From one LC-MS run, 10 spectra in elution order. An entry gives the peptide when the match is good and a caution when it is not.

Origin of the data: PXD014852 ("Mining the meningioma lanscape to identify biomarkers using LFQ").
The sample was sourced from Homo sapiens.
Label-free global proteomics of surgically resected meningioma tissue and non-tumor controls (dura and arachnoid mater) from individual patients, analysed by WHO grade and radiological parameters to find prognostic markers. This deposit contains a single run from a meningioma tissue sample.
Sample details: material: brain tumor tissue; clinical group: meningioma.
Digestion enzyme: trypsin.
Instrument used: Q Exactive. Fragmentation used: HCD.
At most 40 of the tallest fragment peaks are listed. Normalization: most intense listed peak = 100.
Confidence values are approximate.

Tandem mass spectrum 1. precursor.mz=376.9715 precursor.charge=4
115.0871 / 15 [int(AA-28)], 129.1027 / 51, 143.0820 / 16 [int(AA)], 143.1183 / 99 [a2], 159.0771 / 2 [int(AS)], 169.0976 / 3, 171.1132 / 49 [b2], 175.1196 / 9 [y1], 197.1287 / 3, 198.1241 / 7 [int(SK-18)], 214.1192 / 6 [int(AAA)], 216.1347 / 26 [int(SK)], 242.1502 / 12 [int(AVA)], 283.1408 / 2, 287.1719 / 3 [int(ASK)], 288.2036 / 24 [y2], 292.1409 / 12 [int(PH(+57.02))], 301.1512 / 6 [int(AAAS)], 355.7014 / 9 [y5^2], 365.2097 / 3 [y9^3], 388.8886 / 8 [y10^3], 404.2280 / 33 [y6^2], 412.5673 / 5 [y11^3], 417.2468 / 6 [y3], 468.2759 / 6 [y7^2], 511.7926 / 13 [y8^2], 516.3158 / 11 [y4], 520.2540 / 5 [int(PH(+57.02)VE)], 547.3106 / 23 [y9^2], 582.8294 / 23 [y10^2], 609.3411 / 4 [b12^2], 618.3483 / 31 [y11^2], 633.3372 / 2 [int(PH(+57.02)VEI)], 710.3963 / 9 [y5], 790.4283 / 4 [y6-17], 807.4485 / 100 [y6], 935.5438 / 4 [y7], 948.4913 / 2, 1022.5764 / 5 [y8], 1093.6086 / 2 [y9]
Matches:
1. VAVAAASKPH(+57.02)VEIR (75%)
Precursor neutral mass: 1503.857 Da

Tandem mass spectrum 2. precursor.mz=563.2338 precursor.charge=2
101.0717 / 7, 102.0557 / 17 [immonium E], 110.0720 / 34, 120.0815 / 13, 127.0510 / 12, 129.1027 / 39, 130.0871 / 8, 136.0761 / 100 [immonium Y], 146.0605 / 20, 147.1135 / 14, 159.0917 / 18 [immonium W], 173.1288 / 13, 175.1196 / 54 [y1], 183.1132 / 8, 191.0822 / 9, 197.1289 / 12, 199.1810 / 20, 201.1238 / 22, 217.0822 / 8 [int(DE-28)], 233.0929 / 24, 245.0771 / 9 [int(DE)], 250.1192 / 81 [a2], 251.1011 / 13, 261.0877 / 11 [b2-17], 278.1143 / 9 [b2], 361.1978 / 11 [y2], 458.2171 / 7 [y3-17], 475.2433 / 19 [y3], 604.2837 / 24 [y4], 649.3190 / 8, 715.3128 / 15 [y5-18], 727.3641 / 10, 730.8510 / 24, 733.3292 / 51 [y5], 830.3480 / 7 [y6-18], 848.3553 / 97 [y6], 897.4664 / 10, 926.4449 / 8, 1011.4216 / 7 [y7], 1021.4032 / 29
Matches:
1. NYDEENWR (99%)
Monoisotopic mass: 1124.4523 Da
Mass error: +0.7 ppm
Source protein: Aminopeptidase N (ANPEP, P15144)
Species: Homo sapiens
Precursor neutral mass: 1124.453 Da
Termini: one end was not made by the enzyme

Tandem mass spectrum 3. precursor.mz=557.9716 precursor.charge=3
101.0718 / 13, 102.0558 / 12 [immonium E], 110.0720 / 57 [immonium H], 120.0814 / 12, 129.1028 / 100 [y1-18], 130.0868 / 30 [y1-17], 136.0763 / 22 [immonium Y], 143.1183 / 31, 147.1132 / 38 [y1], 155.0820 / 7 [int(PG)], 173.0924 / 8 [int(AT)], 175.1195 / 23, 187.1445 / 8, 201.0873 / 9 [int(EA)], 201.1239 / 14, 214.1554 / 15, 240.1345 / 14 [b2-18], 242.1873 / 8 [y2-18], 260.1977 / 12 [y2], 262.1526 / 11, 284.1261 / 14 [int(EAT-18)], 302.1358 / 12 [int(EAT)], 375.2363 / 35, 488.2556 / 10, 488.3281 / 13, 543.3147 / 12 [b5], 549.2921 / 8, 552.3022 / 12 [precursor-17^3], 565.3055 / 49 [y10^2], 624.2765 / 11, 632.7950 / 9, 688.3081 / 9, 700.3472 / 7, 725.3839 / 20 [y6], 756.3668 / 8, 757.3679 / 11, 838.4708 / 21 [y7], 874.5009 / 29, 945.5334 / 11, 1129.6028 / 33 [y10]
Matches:
1. KEATIPGHLNSYTIK (90%)
Monoisotopic mass: 1670.8992 Da
Mass error: -3.7 ppm
Source protein: Fibronectin (FN1, P02751)
Species: Homo sapiens
Precursor neutral mass: 1670.893 Da
Termini: one end was not made by the enzyme

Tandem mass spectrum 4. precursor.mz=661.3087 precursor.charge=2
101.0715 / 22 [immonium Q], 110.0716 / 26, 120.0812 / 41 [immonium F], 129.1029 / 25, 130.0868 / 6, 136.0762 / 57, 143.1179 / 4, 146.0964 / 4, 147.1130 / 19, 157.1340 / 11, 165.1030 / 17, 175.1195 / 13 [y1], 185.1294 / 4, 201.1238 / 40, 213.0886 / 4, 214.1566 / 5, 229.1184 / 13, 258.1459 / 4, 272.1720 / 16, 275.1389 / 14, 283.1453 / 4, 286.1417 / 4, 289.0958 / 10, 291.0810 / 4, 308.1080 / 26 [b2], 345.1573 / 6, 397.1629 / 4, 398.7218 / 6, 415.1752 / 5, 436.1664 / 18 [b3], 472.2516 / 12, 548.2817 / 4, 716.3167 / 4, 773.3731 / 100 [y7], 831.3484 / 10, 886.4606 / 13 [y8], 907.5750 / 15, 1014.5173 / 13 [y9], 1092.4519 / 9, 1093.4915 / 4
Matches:
1. FC(+57.02)QIPC(+57.02)LNGGR (65%)
Precursor neutral mass: 1320.603 Da

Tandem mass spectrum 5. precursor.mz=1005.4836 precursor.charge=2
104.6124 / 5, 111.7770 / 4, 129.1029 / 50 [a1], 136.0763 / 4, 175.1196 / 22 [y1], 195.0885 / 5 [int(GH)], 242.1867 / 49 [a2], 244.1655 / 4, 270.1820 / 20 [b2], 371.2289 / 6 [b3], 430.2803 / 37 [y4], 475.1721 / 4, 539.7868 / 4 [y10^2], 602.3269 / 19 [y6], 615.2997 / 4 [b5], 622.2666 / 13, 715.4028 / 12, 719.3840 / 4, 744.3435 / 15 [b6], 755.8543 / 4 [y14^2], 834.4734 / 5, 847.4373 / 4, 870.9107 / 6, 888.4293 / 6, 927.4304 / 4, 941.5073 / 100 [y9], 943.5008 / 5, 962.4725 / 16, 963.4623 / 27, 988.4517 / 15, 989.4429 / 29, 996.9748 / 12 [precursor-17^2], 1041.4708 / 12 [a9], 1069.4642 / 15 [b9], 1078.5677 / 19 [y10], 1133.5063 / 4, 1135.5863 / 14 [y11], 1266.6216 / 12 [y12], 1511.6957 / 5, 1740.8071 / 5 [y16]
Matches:
1. (+57.02)-VLTEDEMGHPEIGDAIAR (75%)
Precursor neutral mass: 2008.953 Da

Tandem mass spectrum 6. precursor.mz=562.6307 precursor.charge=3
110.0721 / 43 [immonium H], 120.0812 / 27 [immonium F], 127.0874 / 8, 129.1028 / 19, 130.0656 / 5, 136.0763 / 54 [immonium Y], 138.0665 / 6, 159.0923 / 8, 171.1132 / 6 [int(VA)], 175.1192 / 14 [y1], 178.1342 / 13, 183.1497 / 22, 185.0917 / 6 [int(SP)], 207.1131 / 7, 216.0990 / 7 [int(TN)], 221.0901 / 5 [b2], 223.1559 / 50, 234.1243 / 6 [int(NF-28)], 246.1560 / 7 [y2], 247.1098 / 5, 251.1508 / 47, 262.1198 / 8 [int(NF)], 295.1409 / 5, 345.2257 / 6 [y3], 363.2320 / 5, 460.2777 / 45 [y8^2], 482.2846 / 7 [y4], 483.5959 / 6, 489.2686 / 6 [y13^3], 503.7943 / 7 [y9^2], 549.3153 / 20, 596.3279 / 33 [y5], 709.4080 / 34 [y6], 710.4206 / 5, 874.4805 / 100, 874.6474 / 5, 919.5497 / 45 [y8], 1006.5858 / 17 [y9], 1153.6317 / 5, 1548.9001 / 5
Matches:
1. YGPTNFSPIINHVAR (99%)
Monoisotopic mass: 1684.8685 Da
Mass error: +1.0 ppm
Source protein: Copine-3 (CPNE3, O75131)
Species: Homo sapiens
Precursor neutral mass: 1684.870 Da
Termini: one end was not made by the enzyme

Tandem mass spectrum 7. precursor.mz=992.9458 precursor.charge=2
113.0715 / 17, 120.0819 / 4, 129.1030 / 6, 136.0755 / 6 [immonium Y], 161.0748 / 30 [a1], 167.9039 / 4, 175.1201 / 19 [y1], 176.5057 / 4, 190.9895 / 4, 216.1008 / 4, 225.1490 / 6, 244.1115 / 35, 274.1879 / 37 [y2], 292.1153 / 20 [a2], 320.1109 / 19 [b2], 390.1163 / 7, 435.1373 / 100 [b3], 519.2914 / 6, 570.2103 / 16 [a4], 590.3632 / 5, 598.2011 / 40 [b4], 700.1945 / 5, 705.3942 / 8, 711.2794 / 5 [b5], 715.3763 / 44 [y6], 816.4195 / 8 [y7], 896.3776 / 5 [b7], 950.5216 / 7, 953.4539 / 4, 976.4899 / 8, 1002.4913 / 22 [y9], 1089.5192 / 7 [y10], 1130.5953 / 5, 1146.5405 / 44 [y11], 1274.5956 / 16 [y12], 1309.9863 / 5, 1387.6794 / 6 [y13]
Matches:
1. (+57.02)-MMDYLQGSGETPQTDVR (70%)
Precursor neutral mass: 1983.877 Da

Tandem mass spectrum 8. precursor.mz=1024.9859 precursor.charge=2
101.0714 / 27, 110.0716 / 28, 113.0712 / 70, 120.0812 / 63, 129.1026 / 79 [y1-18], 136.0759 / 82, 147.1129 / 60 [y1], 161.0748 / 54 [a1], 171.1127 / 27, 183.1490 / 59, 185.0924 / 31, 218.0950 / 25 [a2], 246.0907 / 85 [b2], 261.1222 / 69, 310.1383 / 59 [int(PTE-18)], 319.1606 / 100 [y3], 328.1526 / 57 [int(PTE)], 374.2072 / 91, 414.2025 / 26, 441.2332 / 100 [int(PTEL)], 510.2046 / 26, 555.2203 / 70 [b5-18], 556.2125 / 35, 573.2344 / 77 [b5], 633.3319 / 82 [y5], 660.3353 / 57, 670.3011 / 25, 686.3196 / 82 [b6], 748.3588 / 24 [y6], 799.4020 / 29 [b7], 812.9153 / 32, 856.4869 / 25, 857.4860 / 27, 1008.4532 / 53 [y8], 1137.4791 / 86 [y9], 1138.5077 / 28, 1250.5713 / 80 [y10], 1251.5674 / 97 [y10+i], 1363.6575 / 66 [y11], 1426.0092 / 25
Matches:
1. (+57.02)-MGPTELLIEMEDWKGDK (70%)
Precursor neutral mass: 2047.957 Da

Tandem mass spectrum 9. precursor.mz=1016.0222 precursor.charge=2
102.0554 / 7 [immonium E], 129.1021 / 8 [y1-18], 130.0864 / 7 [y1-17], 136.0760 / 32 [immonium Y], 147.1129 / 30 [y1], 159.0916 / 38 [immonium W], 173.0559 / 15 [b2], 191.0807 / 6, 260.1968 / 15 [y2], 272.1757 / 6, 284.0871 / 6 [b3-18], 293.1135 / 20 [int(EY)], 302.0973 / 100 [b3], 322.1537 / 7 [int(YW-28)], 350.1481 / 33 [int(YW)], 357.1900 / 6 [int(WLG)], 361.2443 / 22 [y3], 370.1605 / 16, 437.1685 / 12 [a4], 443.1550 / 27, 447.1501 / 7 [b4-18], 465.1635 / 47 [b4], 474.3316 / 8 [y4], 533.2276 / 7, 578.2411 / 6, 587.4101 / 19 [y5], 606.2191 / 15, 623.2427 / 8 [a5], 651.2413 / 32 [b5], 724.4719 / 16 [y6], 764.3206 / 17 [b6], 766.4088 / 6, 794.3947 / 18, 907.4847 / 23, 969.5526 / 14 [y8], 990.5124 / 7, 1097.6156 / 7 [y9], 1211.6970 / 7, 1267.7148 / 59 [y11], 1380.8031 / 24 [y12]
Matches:
1. DGEYWLGLQNMHLLTLK (99%)
Monoisotopic mass: 2030.0295 Da
Mass error: +0.2 ppm
Source protein: Microfibril-associated glycoprotein 4 (MFAP4, P55083)
Species: Homo sapiens
Precursor neutral mass: 2030.030 Da
Termini: one end was not made by the enzyme

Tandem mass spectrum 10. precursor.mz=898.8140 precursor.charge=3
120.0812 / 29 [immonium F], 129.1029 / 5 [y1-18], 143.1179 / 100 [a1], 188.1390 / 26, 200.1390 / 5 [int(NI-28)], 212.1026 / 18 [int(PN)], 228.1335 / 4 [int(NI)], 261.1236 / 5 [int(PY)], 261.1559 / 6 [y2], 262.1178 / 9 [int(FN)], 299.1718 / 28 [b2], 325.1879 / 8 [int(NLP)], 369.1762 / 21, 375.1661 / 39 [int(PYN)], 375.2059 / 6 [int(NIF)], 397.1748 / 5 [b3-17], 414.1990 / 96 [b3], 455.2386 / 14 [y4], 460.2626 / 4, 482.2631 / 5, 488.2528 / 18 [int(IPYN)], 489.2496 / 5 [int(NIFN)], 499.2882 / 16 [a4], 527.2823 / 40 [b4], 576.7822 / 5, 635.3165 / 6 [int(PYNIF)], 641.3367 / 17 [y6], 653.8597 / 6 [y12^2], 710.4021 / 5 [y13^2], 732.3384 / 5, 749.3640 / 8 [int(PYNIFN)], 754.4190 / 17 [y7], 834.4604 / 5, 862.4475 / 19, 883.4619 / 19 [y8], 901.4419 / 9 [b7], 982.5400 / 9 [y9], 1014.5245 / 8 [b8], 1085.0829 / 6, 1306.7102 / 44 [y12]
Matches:
1. (+57.02)-LQDIPYNIFNLPNIVELSVGHNK (75%)
Precursor neutral mass: 2693.420 Da